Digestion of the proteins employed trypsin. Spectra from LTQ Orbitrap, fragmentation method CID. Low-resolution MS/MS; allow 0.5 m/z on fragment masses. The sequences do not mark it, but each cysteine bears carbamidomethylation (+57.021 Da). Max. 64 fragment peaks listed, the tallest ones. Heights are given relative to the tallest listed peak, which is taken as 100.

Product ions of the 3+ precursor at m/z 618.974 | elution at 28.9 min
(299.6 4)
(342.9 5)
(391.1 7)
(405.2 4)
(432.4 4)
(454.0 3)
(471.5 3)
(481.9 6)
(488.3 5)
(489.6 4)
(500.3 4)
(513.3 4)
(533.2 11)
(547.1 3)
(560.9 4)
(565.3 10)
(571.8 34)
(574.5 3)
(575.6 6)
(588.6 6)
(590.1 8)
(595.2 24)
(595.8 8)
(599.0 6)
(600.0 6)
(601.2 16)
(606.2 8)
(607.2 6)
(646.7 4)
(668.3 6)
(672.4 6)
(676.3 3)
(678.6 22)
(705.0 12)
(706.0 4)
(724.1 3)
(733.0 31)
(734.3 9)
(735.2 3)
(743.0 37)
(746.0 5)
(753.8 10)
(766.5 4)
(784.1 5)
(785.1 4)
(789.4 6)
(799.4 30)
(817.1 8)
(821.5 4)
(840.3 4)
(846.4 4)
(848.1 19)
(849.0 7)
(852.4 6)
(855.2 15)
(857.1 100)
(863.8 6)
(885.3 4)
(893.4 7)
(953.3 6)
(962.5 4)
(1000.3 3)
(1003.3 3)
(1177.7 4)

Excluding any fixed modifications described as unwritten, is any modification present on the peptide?
No, none to report.

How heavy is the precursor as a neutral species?
Computed: 1853.900 Da. Method: (m/z − 1.00728) × 3.

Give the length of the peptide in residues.
It has 16 residues.

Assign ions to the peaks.
y14^2 = 857.1; y12^2 = 743.0; y14^3 = 571.8; b13^2 = 733.0; y13^2 = 799.4; y11^2 = 678.6; y14-H2O^2 = 848.1; b15^2 = 855.2; y13^3 = 533.2; y12-NH3^2 or y12-H2O^2 = 734.3; y7 = 852.4; b14^2 = 789.4; y4-H2O = 488.3; b5 = 500.3

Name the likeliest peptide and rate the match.
AADLECSKQFAKDLMK
Confidence: very high

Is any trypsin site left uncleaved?
2 left uncut: after K8 and K12.

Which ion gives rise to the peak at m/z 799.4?
At m/z 799.4 the ion is y13^2, which denotes the last 13 residues (LECSKQFAKDLMK), charge 2+.